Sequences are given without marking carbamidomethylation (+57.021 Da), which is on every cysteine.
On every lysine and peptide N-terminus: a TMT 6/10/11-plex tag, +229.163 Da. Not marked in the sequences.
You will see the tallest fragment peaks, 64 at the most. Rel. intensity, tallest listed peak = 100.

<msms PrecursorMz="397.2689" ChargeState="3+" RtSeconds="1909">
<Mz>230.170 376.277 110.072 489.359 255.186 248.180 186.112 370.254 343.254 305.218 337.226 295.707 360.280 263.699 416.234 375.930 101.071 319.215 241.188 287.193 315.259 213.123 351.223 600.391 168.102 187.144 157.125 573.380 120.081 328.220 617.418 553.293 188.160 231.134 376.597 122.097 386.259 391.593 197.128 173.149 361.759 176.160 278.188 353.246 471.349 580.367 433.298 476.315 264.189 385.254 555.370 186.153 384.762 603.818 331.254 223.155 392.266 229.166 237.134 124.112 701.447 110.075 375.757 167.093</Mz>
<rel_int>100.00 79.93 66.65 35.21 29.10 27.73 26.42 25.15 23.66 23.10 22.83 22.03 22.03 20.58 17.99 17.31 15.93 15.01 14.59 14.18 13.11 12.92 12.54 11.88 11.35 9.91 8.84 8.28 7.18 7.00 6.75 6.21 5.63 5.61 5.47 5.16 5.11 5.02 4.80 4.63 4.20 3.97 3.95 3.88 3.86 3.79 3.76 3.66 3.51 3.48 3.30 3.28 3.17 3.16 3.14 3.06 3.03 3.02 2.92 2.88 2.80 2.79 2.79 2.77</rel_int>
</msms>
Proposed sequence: LGSLTLK
Posterior probability: 0.55
Lower-ranked matches: GTVLTIK (confidence 0.05)
More than one sequence is compatible with the scan.
Measured neutral mass: 1188.785 Da
Interpreted peaks, assuming the first:
  230.170 tag ion
  376.277 y1
  489.359 y2
  343.254 b1
  295.707 y3++
  287.193 y3-NH3++
  315.259 a1
  600.391 b4
  573.380 y3-NH3
  328.220 internal LTL
  391.593 parent-NH3+++
  471.349 y2-H2O

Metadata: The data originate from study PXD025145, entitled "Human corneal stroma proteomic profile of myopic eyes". Species sampled: Homo sapiens. Sample conditions: run type: fraction series; material: corneal stroma tissue (surgical lenticule); clinical group: myopia; tmt channels: low myopia (3 pools) and high myopia (3 pools); fraction: fraction 8. Enzyme: trypsin. The measurements used Q Exactive as the mass spectrometer and HCD for fragmentation.